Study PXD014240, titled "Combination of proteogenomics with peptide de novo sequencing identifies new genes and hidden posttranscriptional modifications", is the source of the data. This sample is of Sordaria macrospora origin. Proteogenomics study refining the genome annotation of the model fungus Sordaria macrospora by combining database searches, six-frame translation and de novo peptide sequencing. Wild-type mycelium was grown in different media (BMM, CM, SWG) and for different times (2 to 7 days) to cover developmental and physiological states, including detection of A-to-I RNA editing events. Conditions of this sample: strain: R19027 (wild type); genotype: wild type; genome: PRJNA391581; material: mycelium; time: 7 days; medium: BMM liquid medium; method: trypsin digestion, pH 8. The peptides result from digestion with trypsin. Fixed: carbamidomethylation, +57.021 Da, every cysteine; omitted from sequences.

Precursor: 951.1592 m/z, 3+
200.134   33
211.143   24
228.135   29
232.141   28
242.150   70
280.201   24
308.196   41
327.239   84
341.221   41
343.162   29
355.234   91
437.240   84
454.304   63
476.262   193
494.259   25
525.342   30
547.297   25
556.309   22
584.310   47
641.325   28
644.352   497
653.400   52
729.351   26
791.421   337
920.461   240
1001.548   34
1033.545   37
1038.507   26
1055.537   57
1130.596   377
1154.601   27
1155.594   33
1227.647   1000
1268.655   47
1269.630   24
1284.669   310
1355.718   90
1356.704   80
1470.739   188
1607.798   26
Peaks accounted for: 1227.647 is y11+; 644.352 is y6+; 1130.596 is y10+; 791.421 is y7+; 1284.669 is y12+; 920.461 is y8+; 476.262 is y4+; 1470.739 is y14+; 355.234 is b4+; 1355.718 is y13+; 327.239 is a4+; 437.240 is PPIE internal; 242.150 is b3+; 454.304 is b5+; 1055.537 is b12+; 653.400 is b7+; 584.310 is PPIEF internal; 1268.655 is b14+; 308.196 is PPI internal; 341.221 is GIVA internal; 1033.545 is y9+; 525.342 is b6+; 343.162 is NID internal; 228.135 is NI internal; 232.141 is y2+; 1154.601 is b13+; 1038.507 is b12-NH3+; 1607.798 is b18-NH3+; 547.297 is y5+; 211.143 is PI internal
Candidate: ALGIVAQSSNGGVNIDAGPPIEFPAPFGR (0.99)
PTMs: none
Formula: C128H199N35O39
Share of listed intensity explained: 93%
Bonds covered: 20 of 28
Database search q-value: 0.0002
From protein: ATP citrate synthase (acl2, A0A8S8ZNP2)
Location: 268-296
Species: Sordaria macrospora
Measured neutral mass: 2850.456 Da
Termini: one end was not made by the enzyme
Residues whose order the peaks leave open: A1-G3, S8-G12, P26-F27, G28-R29